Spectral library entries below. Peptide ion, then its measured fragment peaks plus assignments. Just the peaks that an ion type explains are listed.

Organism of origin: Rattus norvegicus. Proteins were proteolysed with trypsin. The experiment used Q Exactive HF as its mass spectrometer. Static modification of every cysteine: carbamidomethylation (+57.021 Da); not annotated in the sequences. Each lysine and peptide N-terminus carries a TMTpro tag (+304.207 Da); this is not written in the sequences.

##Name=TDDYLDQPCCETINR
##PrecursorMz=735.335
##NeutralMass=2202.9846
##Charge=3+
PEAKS
175.119 / 5% "y1", 203.066 / 1% "internal DD-CO", 229.118 / 2% "internal LD", 230.096 / 3% "internal PC-CO", 231.061 / 2% "internal DD",
244.093 / 3% "internal DQ", 258.091 / 4% "internal PC", 272.135 / 2% "y2-NH3", 289.162 / 5% "y2", 305.214 / 1% "tag ion",
391.128 / 1% "internal CET", 402.246 / 3% "y3", 418.121 / 2% "internal PCC", 503.294 / 9% "y4", 547.164 / 2% "internal PCCE",
632.336 / 7% "y5", 648.212 / 2% "internal PCCET", 771.384 / 3% "a4", 775.338 / 1% "y6-NH3", 781.369 / 4% "b4-H2O",
792.366 / 19% "y6", 799.379 / 21% "b4", 884.468 / 6% "a5", 894.451 / 2% "b5-H2O", 912.463 / 5% "b5",
934.386 / 1% "y7-H2O", 935.369 / 1% "y7-NH3", 952.397 / 23% "y7", 1009.480 / 3% "b6-H2O", 1027.490 / 17% "b6",
1031.439 / 1% "y8-H2O", 1032.424 / 5% "y8-NH3", 1049.450 / 100% "y8", 1127.555 / 2% "a7", 1137.533 / 2% "b7-H2O",
1155.549 / 6% "b7", 1159.498 / 8% "y9-H2O", 1160.482 / 18% "y9-NH3", 1177.508 / 14% "y9", 1275.511 / 3% "y10-NH3",
1292.536 / 14% "y10", 1405.622 / 2% "y11"
Confidence: high

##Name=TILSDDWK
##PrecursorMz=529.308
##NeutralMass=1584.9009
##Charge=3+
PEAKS
159.092 / 72% "immonium W", 173.128 / 2% "internal LS-CO", 175.071 / 3% "internal SD-CO", 183.113 / 1% "internal LS-H2O", 185.056 / 2% "internal SD-H2O",
201.123 / 3% "internal LS", 203.066 / 8% "internal SD", 231.061 / 1% "internal DD", 274.119 / 7% "internal DW-CO", 302.114 / 1% "internal DW",
305.214 / 8% "tag ion", 318.093 / 7% "internal SDD", 378.267 / 3% "a1", 406.262 / 39% "b1", 451.320 / 100% "y1",
491.351 / 10% "a2", 501.336 / 9% "b2-H2O", 519.346 / 71% "b2", 604.435 / 4% "a3", 620.373 / 16% "y2-NH3",
632.431 / 34% "b3", 637.399 / 27% "y2", 691.466 / 1% "a4", 701.452 / 5% "b4-H2O", 719.463 / 7% "b4",
734.411 / 2% "y3-H2O", 752.426 / 8% "y3", 816.477 / 1% "b5-H2O", 834.489 / 10% "b5", 849.442 / 2% "y4-H2O",
867.453 / 4% "y4", 931.506 / 2% "b6-H2O", 936.475 / 2% "y5-H2O", 949.516 / 31% "b6", 954.485 / 4% "y5"
Confidence: high

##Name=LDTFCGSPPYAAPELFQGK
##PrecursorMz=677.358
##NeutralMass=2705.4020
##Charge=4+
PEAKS
120.081 / 100% "immonium F", 136.076 / 5% "immonium Y", 169.097 / 2% "internal AP", 199.108 / 5% "internal PE-CO", 218.059 / 2% "internal CG",
226.163 / 4% "y1^2+", 227.102 / 16% "internal PE", 233.128 / 4% "internal PY-CO", 261.123 / 4% "internal PY", 276.134 / 7% "internal FQ",
287.081 / 4% "internal CGS-H2O", 298.140 / 3% "internal APE", 305.091 / 4% "internal CGS", 305.214 / 6% "tag ion", 332.160 / 9% "internal PYA",
340.187 / 10% "internal PEL", 358.176 / 9% "internal PPY", 383.724 / 2% "y4-NH3^2+", 390.303 / 2% "a1", 403.197 / 5% "internal PYAA",
418.298 / 8% "b1", 429.213 / 17% "internal PPYA", 451.320 / 17% "y1", 500.250 / 28% "internal PPYAA", 508.341 / 85% "y2",
518.261 / 4% "internal ELFQ", 533.325 / 20% "b2", 606.378 / 2% "a3", 615.313 / 3% "internal PELFQ", 616.362 / 10% "b3-H2O",
618.390 / 14% "y3-H2O", 619.372 / 25% "y3-NH3", 634.373 / 45% "b3", 636.400 / 33% "y3", 753.446 / 10% "a4",
781.441 / 45% "b4", 783.468 / 19% "y4", 896.551 / 5% "y5", 913.477 / 3% "a5", 941.472 / 13% "b5",
998.493 / 14% "b6", 1057.530 / 17% "a7", 1067.515 / 29% "b7-H2O", 1085.525 / 53% "b7", 1105.625 / 2% "y7-NH3",
1122.647 / 26% "y7", 1164.568 / 6% "b8-H2O", 1182.578 / 2% "b8", 1193.684 / 4% "y8", 1264.721 / 2% "y9",
1424.684 / 4% "b10-H2O", 1442.693 / 2% "b10", 1495.721 / 4% "b11-H2O", 1513.730 / 4% "b11", 1524.848 / 7% "y11",
1566.757 / 3% "b12-H2O", 1584.768 / 3% "b12", 1621.881 / 29% "y12"
Confidence: high